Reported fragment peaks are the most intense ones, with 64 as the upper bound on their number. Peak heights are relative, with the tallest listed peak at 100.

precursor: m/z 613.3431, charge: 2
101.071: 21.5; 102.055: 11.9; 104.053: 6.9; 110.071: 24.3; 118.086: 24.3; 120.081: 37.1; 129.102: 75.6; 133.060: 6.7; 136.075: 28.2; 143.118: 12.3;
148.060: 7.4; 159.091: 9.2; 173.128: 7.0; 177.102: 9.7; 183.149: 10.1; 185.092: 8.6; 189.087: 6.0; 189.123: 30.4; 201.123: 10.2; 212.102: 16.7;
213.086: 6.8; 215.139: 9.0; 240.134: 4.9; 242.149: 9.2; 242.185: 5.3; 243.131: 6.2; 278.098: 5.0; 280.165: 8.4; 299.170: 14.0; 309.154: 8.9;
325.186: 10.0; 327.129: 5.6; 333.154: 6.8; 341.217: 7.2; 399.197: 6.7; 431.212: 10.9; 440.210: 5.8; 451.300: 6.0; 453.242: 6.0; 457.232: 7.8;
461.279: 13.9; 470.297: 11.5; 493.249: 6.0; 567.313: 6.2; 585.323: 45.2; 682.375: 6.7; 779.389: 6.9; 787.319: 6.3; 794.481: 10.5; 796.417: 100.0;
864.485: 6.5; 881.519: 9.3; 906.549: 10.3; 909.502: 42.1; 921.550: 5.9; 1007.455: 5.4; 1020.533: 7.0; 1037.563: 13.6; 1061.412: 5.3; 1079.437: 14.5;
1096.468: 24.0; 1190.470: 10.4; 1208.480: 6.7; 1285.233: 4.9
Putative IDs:
1. KLEVDPNIQAV (99%)
PTMs: none
Molecular formula: C54H92N14O18
Monoisotopic mass: 1224.6714 Da
Error: +0.2 ppm
Cleavages seen: 8 of 10
Source protein: Keratin, type II cytoskeletal 8 (Krt8, P11679)
Residues: 83-93
Taxon: Mus musculus
Annotation:
  796.417 b7+
  585.323 b5+
  909.502 b8+
  189.123 y2+
  118.086 y1+
  101.071 immonium Q
  299.170 y3-H2O+
  1037.563 b9+
  102.055 immonium E
  470.297 b4+
  325.186 internal PNI
  1020.533 b9-NH3+
  779.389 b7-NH3+
  682.375 b6+
  567.313 b5-H2O+
  453.242 internal PNIQ
  440.210 internal DPNI
  327.129 internal DPN
  242.185 b2+

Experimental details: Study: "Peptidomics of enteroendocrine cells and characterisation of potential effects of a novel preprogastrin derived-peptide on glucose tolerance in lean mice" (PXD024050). Sample origin: Mus musculus. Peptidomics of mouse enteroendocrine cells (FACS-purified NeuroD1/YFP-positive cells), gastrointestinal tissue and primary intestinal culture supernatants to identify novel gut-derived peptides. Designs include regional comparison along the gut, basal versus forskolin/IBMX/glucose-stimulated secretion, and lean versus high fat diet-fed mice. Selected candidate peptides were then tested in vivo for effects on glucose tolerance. Digestion protocol: none (no protease). Data acquired on Q Exactive.